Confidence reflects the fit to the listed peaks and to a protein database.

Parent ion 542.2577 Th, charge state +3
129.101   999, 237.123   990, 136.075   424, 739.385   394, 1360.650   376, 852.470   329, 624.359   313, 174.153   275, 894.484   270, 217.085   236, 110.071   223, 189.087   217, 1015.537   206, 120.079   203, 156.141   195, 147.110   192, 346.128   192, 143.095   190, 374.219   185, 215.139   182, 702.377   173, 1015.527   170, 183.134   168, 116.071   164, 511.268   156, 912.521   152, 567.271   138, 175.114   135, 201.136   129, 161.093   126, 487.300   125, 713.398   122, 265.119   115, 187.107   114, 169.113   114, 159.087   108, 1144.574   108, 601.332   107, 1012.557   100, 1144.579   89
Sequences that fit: {"TYSEEYLDHIAQR": "very high"}
Formula: C71H105N19O25
Monoisotopic mass: 1623.7529 Da
Intensity explained: 43%
Bonds covered: 8 of 12
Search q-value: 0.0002
Precursor neutral mass: 1623.751 Da
Labelled peaks: 374.219 [y3], 487.300 [y4], 624.359 [y5], 739.385 [y6], 852.470 [y7], 1015.537 [y8], 1144.574 [y9], 1360.650 [y11], 265.119 [b2], 237.123 [a2], 346.128 [int SEE], 110.071 [imm H], 136.075 [imm Y]

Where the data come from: Proteolysis: trypsin.